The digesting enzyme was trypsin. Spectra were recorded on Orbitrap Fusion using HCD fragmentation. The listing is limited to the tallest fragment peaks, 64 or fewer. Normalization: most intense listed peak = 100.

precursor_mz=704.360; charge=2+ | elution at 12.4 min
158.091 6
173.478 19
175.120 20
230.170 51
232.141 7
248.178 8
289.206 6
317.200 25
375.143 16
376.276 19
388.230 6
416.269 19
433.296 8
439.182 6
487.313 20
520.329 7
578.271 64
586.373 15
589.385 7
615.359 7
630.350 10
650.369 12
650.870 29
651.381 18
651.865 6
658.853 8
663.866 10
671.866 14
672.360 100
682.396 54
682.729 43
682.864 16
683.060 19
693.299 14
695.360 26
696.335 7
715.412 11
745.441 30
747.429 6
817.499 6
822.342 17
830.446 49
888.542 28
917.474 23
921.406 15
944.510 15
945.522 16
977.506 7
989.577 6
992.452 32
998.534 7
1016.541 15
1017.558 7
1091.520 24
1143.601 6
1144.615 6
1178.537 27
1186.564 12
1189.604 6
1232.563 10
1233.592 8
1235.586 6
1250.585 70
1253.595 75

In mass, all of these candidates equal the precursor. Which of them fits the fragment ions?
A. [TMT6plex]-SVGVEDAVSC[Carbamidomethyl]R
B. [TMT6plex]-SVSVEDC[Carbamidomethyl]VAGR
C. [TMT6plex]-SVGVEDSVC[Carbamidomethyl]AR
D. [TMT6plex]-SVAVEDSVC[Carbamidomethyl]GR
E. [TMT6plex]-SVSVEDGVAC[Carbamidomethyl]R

D, that is, [TMT6plex]-SVAVEDSVC[Carbamidomethyl]GR. The matched b and y ions number 6 for A, 7 for B, 6 for C, 17 for D and 6 for E.

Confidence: 99%
What each peak is:
578.27 y5
230.17 tag ion
830.45 b6
992.45 y9
695.36 prec-H2O^2
317.20 b1
1091.52 y10
917.47 b7
487.31 b3
175.12 y1
416.27 b2
822.34 y7
375.14 y3-NH3
586.37 b4
1016.54 b8
921.41 y8
693.30 y6
715.41 b5
1233.59 b10
232.14 y2
998.53 b8-H2O
289.21 a1
158.09 y1-NH3